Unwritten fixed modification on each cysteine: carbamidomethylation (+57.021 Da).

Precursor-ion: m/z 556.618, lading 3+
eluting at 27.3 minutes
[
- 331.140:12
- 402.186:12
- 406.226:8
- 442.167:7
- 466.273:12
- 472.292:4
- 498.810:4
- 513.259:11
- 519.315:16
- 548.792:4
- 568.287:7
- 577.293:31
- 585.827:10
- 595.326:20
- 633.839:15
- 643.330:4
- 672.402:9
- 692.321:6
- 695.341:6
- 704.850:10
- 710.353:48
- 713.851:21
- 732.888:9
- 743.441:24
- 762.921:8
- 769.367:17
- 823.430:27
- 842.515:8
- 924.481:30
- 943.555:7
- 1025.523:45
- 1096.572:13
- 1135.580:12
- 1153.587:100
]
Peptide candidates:
1) LQCIGATTLDEYRK [50%]
2) LQCIGATTIDEYRK [50%]
Observed mass: 1666.832 Da
Assigned peaks for the leading candidate: 466.273 (y(3)); 595.326 (y(4)); 710.353 (y(5)); 823.430 (y(6)); 924.481 (y(7)); 1025.523 (y(8)); 513.259 (y(8)²⁺); 1096.572 (y(9)); 548.792 (y(9)²⁺); 1153.587 (y(10)); 577.293 (y(10)²⁺); 633.839 (y(11)²⁺); 713.851 (y(12)²⁺); 402.186 (b(3)); 643.330 (b(6)); 1135.580 (y(10)-H2O); 568.287 (y(10)-H2O²⁺); 704.850 (y(12)-H2O²⁺); 769.367 (y(13)-NH3²⁺)

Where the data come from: The sample comes from Arabidopsis thaliana. Sample details: material: rosette leaf, StrepTactin affinity eluate. Protein digestion was performed with trypsin. Measurements were performed with Q Exactive as the instrument.